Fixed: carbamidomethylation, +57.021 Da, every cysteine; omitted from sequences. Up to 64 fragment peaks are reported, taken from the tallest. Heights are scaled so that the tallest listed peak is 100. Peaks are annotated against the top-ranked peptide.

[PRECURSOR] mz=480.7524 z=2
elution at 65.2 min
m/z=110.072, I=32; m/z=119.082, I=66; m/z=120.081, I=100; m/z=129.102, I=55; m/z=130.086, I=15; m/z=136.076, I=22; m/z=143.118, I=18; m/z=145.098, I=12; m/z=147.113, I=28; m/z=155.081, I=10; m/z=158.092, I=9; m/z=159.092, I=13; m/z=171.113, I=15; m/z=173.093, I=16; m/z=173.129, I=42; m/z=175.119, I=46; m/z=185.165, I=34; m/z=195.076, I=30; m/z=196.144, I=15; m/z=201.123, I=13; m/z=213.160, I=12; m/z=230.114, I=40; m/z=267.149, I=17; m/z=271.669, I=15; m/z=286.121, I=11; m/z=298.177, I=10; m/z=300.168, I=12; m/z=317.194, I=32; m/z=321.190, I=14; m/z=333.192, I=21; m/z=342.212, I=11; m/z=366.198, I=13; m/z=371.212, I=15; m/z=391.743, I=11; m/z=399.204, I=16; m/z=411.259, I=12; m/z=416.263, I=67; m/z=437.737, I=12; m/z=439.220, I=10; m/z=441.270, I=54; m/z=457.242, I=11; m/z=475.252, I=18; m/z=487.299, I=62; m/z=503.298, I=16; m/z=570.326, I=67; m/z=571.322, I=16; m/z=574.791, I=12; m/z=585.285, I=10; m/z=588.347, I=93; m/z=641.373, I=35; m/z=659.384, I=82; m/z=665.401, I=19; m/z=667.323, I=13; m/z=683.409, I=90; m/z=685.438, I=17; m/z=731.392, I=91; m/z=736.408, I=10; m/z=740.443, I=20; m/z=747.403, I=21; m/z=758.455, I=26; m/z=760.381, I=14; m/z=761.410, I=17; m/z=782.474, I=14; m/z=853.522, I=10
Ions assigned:
mz,ion
731.392,y6
129.102,y1-H2O
230.114,b2
147.113,y1
333.192,y2
503.298,y4
130.086,y1-NH3
366.198,y6 2+
159.092,W immonium
Sequence: TQPMGLWK (confidence 90%)
PTMs: none; From protein: Alpha-methylacyl-CoA racemase (Amacr, O09174); Residues: 197-204; Protein's organism: Mus musculus; Observed mass: 959.490 Da; Order not shown by the fragments: T1-Q2, P3-M4, G5-L6
Probably mixed in: SGKSPILVATAVAAR, 3+, precursor 480.96. Ions: y1 175.119, y3 317.194, y4 416.263, b5 457.242, y5 487.299, b6 570.326, y6 588.347, y7 659.384, b7 683.409, y8 758.455, b8 782.474

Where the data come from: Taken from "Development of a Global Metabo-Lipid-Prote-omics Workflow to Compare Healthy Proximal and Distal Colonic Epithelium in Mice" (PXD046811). The material is from Mus musculus. The sample: genotype: wild type; health: healthy. Proteins were cut into peptides with trypsin. Precursors were fragmented using HCD; instrument: Q Exactive HF-X.